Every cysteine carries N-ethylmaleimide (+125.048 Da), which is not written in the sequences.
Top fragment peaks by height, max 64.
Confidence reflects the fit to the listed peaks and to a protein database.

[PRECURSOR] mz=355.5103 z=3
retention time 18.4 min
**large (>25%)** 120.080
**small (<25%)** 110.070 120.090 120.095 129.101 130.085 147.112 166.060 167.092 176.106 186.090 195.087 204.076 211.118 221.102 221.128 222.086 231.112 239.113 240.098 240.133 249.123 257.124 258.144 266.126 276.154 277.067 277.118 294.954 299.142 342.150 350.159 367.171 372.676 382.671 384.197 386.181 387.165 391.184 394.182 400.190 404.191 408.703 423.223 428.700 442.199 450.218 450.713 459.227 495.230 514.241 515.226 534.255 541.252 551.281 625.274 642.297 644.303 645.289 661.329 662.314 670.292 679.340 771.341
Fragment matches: 147.112 (y1), 276.154 (y2), 423.223 (y3), 551.281 (y4), 679.340 (y5), 408.703 (y6^2), 459.227 (y7^2), 249.123 (b2), 386.181 (b3), 514.241 (b4), 642.297 (b5), 129.101 (y1-H2O), 130.085 (y1-NH3), 258.144 (y2-H2O), 534.255 (y4-NH3), 661.329 (y5-H2O), 662.314 (y5-NH3), 400.190 (y6-NH3^2), 450.218 (y7-H2O^2), 450.713 (y7-NH3^2), 231.112 (b2-H2O), 625.274 (b5-NH3), 221.128 (a2), 211.118 (internal TH-CO), 221.102 (internal TH-H2O), 239.113 (internal TH), 257.124 (internal QQ), 266.126 (internal HQ), 277.118 (internal FE), 367.171 (internal THQ), 394.182 (internal HQQ), 404.191 (internal QQF), 495.230 (internal THQQ), 541.252 (internal HQQF), 110.070 (H immonium), 120.080 (F immonium)
Best hit: FTHQQFEK [very high]
Modified residues: none | Molecular formula: C49H69N13O14 | Backbone bonds with an ion: 7 of 7 | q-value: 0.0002 | Order not shown by the fragments: none

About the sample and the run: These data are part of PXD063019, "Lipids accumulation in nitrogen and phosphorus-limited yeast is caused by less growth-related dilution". Species listed for the study: Yarrowia lipolytica and Rhodotorula toruloides. Cleavage enzyme: trypsin. Spectra were acquired by HCD fragmentation.